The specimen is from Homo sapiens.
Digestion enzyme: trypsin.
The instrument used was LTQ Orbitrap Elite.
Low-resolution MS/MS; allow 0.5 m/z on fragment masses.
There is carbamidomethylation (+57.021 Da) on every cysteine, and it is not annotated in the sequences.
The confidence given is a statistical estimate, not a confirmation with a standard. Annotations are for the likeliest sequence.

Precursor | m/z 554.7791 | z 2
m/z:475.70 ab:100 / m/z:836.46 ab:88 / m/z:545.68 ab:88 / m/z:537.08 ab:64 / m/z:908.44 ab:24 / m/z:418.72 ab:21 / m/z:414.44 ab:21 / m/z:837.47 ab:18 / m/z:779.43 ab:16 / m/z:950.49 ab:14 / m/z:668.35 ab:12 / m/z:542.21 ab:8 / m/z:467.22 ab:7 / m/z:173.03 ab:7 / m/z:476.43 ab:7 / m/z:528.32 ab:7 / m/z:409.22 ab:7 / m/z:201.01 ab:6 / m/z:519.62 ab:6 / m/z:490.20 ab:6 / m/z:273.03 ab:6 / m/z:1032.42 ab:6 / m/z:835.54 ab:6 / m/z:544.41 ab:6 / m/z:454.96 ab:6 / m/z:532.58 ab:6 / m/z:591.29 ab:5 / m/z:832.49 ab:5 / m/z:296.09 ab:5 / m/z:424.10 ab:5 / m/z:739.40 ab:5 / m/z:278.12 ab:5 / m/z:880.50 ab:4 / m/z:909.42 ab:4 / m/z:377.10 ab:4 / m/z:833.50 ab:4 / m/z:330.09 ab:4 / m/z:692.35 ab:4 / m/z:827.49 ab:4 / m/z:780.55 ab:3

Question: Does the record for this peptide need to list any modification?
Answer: Yes, specifically a heavy SILAC label on R10.

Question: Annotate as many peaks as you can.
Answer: 296.09: y2, 409.22: y3, 668.35: y5, 739.40: y6, 836.46: y7, 418.72: y7²⁺, 950.49: y8, 475.70: y8²⁺, 273.03: b3, 278.12: y2-H2O, 424.10: b5-NH3, 545.68: precursor-H2O²⁺, 837.47: y7 isotope

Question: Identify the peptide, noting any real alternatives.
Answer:
1) SANPAMQLDR[Label:13C(6)] (confidence 0.99)

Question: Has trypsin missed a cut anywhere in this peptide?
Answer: No.